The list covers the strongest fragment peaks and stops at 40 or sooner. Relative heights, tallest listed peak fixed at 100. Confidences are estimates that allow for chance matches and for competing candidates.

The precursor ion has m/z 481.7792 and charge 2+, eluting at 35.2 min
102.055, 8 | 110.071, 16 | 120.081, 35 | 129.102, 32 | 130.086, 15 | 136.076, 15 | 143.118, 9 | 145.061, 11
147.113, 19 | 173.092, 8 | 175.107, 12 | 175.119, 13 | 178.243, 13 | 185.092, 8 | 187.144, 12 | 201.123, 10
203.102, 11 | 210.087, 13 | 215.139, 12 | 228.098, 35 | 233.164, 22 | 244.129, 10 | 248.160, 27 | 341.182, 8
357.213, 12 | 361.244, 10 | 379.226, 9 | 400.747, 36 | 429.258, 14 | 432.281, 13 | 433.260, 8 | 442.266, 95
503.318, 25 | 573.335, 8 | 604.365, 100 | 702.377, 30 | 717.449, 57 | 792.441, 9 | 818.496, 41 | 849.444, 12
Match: VASTTATALK
Match probability: 0.99
Calculated mass: 961.5444 Da
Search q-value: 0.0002
Precursor neutral mass: 961.544 Da
Stretches of unproven order: V1-A2, S3-T4, T7-L9
Annotated peaks:
y1	147.113
y4	432.281
y5	503.318
y6	604.365
y8	792.441
y1-H2O	129.102
y1-NH3	130.086
b4-H2O	341.182
a2	143.118
internal ATA	244.129
internal ATAL	357.213

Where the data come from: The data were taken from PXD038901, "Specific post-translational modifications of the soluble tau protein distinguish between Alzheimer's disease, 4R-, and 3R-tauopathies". Material from Homo sapiens was analysed. The sample: material: post mortem brain cortex. Protein digestion was performed with trypsin. For these measurements the instrument was Orbitrap Fusion Lumos and fragmentation was done by HCD.